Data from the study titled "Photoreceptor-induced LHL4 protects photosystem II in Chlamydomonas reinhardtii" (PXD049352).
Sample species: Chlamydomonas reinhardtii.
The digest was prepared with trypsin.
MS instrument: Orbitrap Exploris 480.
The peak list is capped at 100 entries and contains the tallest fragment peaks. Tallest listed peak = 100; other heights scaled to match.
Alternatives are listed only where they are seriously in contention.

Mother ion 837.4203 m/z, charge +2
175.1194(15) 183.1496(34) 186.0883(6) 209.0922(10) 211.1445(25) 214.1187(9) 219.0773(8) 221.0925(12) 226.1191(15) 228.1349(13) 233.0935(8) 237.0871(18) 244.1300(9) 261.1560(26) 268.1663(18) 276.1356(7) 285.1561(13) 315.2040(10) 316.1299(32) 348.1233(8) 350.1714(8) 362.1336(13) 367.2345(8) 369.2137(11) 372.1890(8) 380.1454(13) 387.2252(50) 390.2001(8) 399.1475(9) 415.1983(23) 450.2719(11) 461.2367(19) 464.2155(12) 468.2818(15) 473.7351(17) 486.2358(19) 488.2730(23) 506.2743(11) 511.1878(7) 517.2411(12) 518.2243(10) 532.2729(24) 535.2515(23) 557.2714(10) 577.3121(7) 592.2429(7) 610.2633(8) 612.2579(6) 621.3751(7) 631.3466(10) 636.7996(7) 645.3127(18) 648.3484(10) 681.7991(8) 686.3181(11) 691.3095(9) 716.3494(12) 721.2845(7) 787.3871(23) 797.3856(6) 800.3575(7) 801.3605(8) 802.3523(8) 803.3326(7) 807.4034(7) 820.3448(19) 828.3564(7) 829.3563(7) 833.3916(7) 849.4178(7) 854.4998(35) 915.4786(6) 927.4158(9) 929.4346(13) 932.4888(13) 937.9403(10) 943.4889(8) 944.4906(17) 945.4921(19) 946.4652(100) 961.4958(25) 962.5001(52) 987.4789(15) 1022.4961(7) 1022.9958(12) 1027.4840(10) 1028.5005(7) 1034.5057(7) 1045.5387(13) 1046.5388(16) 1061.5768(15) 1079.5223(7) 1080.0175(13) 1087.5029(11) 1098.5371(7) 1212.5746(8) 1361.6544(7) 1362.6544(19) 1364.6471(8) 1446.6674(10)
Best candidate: VNSDFQEPGLVTPLGT [strong]
Formula: C74H116N18O26
Precursor error: -2.8 ppm
Explained intensity: 13%
Bonds covered: 6 of 15
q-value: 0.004
Protein: Photosystem II reaction center protein H (psbH, P22666)
Location: 13-28
Species: Chlamydomonas reinhardtii
Measured neutral mass: 1672.826 Da
Residues whose order the peaks leave open: V1-N2, S3-Q6, P8-L10, P13-T16
Annotation:
214.1187  b2+
369.2137  y4-H2O+
387.2252  y4+
399.1475  b4-NH3+
488.2730  y5+
691.3095  b6+
820.3448  b7+
854.4998  y9+
1087.5029  b10+